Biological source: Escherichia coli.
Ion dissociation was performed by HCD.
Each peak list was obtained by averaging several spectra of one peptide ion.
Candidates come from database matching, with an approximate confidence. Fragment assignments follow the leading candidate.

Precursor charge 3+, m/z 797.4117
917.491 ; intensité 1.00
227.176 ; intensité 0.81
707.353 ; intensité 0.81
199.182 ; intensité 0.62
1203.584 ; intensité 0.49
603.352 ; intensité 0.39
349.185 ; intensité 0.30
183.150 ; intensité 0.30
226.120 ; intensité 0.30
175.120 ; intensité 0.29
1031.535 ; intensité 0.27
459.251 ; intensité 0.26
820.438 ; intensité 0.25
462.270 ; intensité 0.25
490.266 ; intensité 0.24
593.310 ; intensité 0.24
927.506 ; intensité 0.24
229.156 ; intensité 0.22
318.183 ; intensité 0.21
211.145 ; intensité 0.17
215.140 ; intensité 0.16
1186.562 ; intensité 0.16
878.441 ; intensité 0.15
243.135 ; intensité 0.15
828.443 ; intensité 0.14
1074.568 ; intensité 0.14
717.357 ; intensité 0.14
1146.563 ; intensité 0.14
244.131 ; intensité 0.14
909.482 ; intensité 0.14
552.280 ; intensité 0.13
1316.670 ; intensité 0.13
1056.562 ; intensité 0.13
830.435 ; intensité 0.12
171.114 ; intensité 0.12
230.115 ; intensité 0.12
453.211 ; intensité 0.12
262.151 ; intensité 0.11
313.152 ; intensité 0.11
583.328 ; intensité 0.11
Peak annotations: 171.114 [int. LG] | 175.120 [y1+] | 183.150 [int. PI-CO] | 199.182 [a2+] | 211.145 [int. PI] | 226.120 [int. PQ] | 227.176 [b2+] | 262.151 [y2+] | 313.152 [int. PQS] | 318.183 [int. FLG] | 349.185 [y3+] | 459.251 [y8++] | 462.270 [y4+] | 583.328 [b5+] | 593.310 [y5+] | 707.353 [y6+] | 820.438 [y7+] | 917.491 [y8+] | 927.506 [b9+] | 1031.535 [y9+] | 1056.562 [b10-H2O+] | 1074.568 [b10+] | 1146.563 [y10+] | 1186.562 [y11-NH3+] | 1203.584 [y11+] | 1316.670 [y12+]
First choice: LLMPQSGTVFLGDNPINMLSSR
Posterior probability: 0.99
Cleavages seen: 15 of 21; Organism: Escherichia coli; Order not fixed by the main ion series: M3-Q5, S6-V9